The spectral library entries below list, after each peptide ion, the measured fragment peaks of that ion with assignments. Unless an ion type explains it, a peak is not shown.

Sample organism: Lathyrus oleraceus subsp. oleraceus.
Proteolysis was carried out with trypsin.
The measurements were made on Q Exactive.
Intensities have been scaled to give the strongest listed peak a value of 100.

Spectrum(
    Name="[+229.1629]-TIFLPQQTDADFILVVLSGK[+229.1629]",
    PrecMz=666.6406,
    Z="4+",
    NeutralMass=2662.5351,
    data=[
    (120.081, 17.9, "immonium F"),
    (171.149, 2.1, "int VV-CO"),
    (173.128, 1.2, "int LS-CO"),
    (185.165, 5.5, "int LV-CO"),
    (187.071, 1.4, "int DA"),
    (198.124, 2.5, "int PQ-CO"),
    (199.144, 1.5, "int VV"),
    (201.123, 1.3, "int LS"),
    (212.103, 1.2, "int QT-H2O"),
    (213.160, 4.3, "int LV"),
    (217.082, 2.5, "int TD"),
    (226.118, 18.3, "int PQ"),
    (227.175, 1.2, "int IL"),
    (230.113, 1.2, "int QT"),
    (230.170, 17.1, "intact tag"),
    (233.164, 1.9, "int IF-CO"),
    (235.108, 1.5, "int DF-CO"),
    (261.159, 2.0, "int IF"),
    (263.103, 2.2, "int DF"),
    (288.119, 1.6, "int TDA"),
    (302.098, 4.0, "int DAD"),
    (303.223, 2.4, "a1"),
    (331.217, 14.0, "b1"),
    (334.140, 1.9, "int ADF"),
    (354.177, 11.6, "int PQQ"),
    (376.187, 2.1, "int DFI"),
    (376.275, 10.3, "y1"),
    (403.145, 3.9, "int TDAD"),
    (416.306, 5.8, "a2"),
    (426.291, 2.2, "b2-H2O"),
    (433.297, 43.4, "y2"),
    (444.301, 32.4, "b2"),
    (449.168, 2.0, "int DADF"),
    (455.225, 2.7, "int PQQT"),
    (502.319, 1.6, "y3-H2O"),
    (520.329, 58.1, "y3"),
    (563.375, 10.8, "a3"),
    (570.251, 6.2, "int PQQTD"),
    (591.370, 78.1, "b3"),
    (615.403, 2.1, "y4-H2O"),
    (633.413, 31.3, "y4"),
    (676.459, 9.9, "a4"),
    (704.454, 100.0, "b4"),
    (714.468, 1.1, "y5-H2O"),
    (732.481, 14.7, "y5"),
    (801.507, 1.1, "b5"),
    (831.549, 5.1, "y6"),
    (901.571, 1.5, "a6"),
    (929.566, 16.1, "b6"),
    (944.634, 2.8, "y7"),
    (1057.626, 4.4, "b7"),
    (1158.676, 3.4, "b8"),
    (1255.685, 1.7, "b9-H2O"),
    (1441.750, 8.3, "b11-H2O"),
    (1459.761, 3.5, "b11")
]
)
Posterior probability: 99%

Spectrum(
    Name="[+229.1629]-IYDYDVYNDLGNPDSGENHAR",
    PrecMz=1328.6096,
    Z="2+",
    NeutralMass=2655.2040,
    data=[
    (110.072, 8.1, "immonium H"),
    (136.076, 6.9, "immonium Y"),
    (158.092, 1.6, "y1-NH3"),
    (175.119, 13.4, "y1"),
    (209.104, 5.9, "int HA"),
    (213.087, 1.8, "int PD"),
    (230.170, 100.0, "intact tag"),
    (246.156, 4.3, "y2"),
    (251.103, 3.7, "int YD-CO"),
    (279.098, 5.0, "int YD"),
    (315.259, 33.4, "a1"),
    (323.147, 1.6, "int NHA"),
    (343.254, 38.5, "b1"),
    (366.188, 3.8, "y3-NH3"),
    (383.215, 6.4, "y3"),
    (393.141, 1.8, "int YND"),
    (394.123, 1.7, "int DYD"),
    (478.322, 4.3, "a2"),
    (480.232, 5.9, "y4-NH3"),
    (497.258, 15.4, "y4"),
    (506.317, 11.7, "b2"),
    (557.189, 2.7, "int YDYD"),
    (568.250, 1.9, "y11-H2O++"),
    (600.228, 2.1, "int PDSGEN"),
    (621.345, 56.9, "b3"),
    (666.294, 1.7, "y6-NH3"),
    (683.324, 4.6, "y6"),
    (752.347, 1.7, "y7-H2O"),
    (753.330, 6.9, "y7-NH3"),
    (756.411, 1.8, "a4"),
    (770.354, 49.2, "y7"),
    (784.407, 7.9, "b4"),
    (899.435, 54.1, "b5"),
    (965.403, 2.0, "y9-NH3"),
    (970.510, 2.9, "a6"),
    (982.435, 12.2, "y9"),
    (998.505, 9.9, "b6"),
    (1266.589, 12.5, "y12"),
    (1275.615, 2.7, "b8"),
    (1390.643, 4.2, "b9"),
    (1658.713, 2.1, "y15")
]
)
Posterior probability: 99%

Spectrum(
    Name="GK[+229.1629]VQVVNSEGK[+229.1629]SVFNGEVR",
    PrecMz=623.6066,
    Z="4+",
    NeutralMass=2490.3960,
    data=[
    (120.081, 4.6, "immonium F"),
    (158.092, 4.4, "y1-NH3"),
    (175.119, 17.8, "y1"),
    (200.139, 6.0, "int VQ-CO"),
    (202.082, 2.4, "int NS"),
    (214.119, 3.6, "int VN"),
    (228.134, 12.4, "int VQ"),
    (230.170, 48.3, "intact tag"),
    (257.160, 4.6, "y2-NH3"),
    (257.681, 2.6, "b3++"),
    (262.119, 1.6, "int FN"),
    (274.187, 22.7, "y2"),
    (301.114, 2.5, "int NGE"),
    (312.706, 4.4, "b4-H2O++"),
    (319.140, 1.7, "int FNG"),
    (387.292, 5.8, "a2"),
    (398.260, 2.6, "b2-NH3"),
    (415.286, 100.0, "b2"),
    (443.226, 1.7, "y4-NH3"),
    (457.333, 1.7, "int K[+229.1629]V"),
    (460.251, 4.5, "y4"),
    (486.360, 17.7, "a3"),
    (502.316, 2.0, "int GK[+229.1629]S"),
    (514.355, 39.5, "b3"),
    (557.268, 2.8, "y5-NH3"),
    (574.296, 4.6, "y5"),
    (614.420, 6.1, "a4"),
    (625.387, 10.0, "b4-NH3"),
    (631.360, 2.1, "int SEGK[+229.1629]"),
    (642.413, 33.7, "b4"),
    (713.488, 6.0, "a5"),
    (721.362, 13.4, "y6"),
    (723.471, 5.5, "b5-H2O"),
    (741.482, 11.7, "b5"),
    (820.432, 2.1, "y7"),
    (907.464, 5.5, "y8"),
    (925.504, 1.9, "y15++"),
    (1321.743, 24.3, "y10"),
    (1450.784, 5.4, "y11"),
    (1537.820, 16.8, "y12"),
    (1634.835, 18.7, "y13-NH3"),
    (1651.857, 34.4, "y13"),
    (1750.928, 23.5, "y14")
]
)
Posterior probability: 99%